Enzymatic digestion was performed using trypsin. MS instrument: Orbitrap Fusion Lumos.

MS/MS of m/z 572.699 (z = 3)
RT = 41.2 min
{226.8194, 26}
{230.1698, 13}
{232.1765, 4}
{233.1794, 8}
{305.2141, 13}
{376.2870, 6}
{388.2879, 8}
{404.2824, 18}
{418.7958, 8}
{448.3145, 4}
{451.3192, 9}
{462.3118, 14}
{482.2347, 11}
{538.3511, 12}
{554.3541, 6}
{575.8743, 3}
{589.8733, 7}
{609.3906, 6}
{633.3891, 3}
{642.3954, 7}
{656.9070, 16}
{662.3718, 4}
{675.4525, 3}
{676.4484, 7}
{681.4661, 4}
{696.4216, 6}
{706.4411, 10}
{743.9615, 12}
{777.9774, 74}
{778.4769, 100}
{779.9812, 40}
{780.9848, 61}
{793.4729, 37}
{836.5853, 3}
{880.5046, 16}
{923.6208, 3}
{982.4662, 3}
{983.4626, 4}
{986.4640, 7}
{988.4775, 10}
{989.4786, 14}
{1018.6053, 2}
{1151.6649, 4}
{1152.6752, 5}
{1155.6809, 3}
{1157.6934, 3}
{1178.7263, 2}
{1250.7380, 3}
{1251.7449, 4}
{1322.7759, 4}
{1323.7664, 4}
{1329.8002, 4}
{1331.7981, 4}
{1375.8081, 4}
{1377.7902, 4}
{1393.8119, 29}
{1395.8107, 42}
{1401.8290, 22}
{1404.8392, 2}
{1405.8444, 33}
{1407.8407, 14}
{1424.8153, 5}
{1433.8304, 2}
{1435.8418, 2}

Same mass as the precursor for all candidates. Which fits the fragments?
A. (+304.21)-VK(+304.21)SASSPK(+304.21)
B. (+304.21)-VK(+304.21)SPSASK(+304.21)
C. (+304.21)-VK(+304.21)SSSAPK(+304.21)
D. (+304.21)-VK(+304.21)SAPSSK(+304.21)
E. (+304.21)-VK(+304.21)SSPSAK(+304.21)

B. Matched b and y fragment ions: 10 for A, 15 for B, 11 for C, 13 for D and 13 for E.

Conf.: 99%
Marked peaks: 305.21: cleaved tag, 376.29: a1, 404.28: b1, 418.80: b2^2+, 451.32: y1, 462.31: b3^2+, 538.35: y2, 554.35: b5^2+, 589.87: b6^2+, 609.39: y3, 633.39: b7^2+, 656.91: y7^2+, 696.42: y4, 793.47: y5, 836.59: b2, 880.50: y6, 923.62: b3